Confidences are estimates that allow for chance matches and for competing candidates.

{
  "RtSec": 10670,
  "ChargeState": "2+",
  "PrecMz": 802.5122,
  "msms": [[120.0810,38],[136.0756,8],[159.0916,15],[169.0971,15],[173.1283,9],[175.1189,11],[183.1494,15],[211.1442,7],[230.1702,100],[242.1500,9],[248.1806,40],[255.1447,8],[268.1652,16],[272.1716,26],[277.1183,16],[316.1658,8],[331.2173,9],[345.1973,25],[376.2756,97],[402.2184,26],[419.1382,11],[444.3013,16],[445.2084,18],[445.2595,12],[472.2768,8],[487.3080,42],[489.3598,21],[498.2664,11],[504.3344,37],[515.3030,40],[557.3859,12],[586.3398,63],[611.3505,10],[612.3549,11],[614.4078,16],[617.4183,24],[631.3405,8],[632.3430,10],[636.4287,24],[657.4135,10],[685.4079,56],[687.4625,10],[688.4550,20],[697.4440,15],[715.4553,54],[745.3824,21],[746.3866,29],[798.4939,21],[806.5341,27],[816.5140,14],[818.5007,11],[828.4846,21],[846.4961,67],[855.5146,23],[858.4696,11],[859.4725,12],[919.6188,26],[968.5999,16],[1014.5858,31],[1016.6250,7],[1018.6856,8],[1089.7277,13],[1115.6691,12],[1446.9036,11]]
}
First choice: [TMT6plex]-DGLAVLGIFLK[TMT6plex] (80%); else [TMT6plex]-DGIAVIGIFLK[TMT6plex] (20%)
Peak labels under the best match:
* 120.0810 = imm(F)
* 230.1702 = intact tag
* 242.1500 = int GLA
* 345.1973 = b(1)
* 376.2756 = y(1)
* 402.2184 = b(2)
* 487.3080 = a(3)
* 489.3598 = y(2)
* 515.3030 = b(3)
* 586.3398 = b(4)
* 636.4287 = y(3)
* 657.4135 = a(5)
* 685.4079 = b(5)
* 798.4939 = b(6)
* 806.5341 = y(5)
* 855.5146 = b(7)
* 919.6188 = y(6)
* 968.5999 = b(8)
* 1018.6856 = y(7)
* 1089.7277 = y(8)
* 1115.6691 = b(9)

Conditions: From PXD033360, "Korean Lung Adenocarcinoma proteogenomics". Source organism: Homo sapiens. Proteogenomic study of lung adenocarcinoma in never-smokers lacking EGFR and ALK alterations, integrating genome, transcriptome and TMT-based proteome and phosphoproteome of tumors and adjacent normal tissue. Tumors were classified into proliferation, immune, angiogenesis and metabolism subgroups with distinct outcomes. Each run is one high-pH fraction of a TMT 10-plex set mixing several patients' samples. Experimental condition: material: lung tissue; clinical group: never-smoker lung adenocarcinoma without EGFR or ALK alteration; extract: tryptic peptides, high-pH reversed-phase fraction, global proteome; fraction: 2. Enzyme used for proteolysis: trypsin. For these measurements the instrument was Q Exactive and fragmentation was done by HCD.